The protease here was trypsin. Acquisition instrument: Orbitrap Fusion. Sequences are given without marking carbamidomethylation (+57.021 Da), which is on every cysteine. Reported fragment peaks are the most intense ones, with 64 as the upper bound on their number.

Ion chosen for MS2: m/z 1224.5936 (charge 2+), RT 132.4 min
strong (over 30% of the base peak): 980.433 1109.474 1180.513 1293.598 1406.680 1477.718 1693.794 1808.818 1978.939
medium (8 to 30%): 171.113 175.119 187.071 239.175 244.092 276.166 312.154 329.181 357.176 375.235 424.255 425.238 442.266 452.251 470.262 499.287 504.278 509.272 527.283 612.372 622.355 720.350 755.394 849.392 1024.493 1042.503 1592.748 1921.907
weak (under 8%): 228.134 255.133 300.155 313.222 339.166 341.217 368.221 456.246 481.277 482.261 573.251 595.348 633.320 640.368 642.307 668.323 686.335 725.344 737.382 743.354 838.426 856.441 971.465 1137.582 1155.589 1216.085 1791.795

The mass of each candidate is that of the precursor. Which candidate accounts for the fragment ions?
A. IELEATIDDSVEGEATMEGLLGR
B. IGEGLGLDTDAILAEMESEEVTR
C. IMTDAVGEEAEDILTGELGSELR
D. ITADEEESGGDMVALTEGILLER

Option B, IGEGLGLDTDAILAEMESEEVTR. b and y ion matches: 1 for A, 29 for B, 2 for C and 2 for D.

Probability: 99%
What each peak is: [(171.113, "b2"), (175.119, "y1"), (187.071, "internal GE"), (228.134, "internal GLG"), (244.092, "internal GEG"), (276.166, "y2"), (300.155, "b3"), (329.181, "a4"), (339.166, "b4-H2O"), (341.217, "internal GLGL"), (357.176, "b4"), (375.235, "y3"), (442.266, "a5"), (452.251, "b5-H2O"), (470.262, "b5"), (499.287, "a6"), (504.278, "y4"), (509.272, "b6-H2O"), (527.283, "b6"), (612.372, "a7"), (622.355, "b7-H2O"), (633.320, "y5"), (640.368, "b7"), (720.350, "y6"), (737.382, "b8-H2O"), (755.394, "b8"), (838.426, "b9-H2O"), (849.392, "y7"), (856.441, "b9"), (971.465, "b10"), (980.433, "y8"), (1024.493, "b11-H2O"), (1042.503, "b11"), (1109.474, "y9"), (1137.582, "b12-H2O"), (1155.589, "b12"), (1180.513, "y10"), (1216.085, "prec-NH3++"), (1293.598, "y11"), (1406.680, "y12"), (1477.718, "y13"), (1592.748, "y14"), (1693.794, "y15"), (1791.795, "y16-NH3"), (1808.818, "y16"), (1921.907, "y17"), (1978.939, "y18")]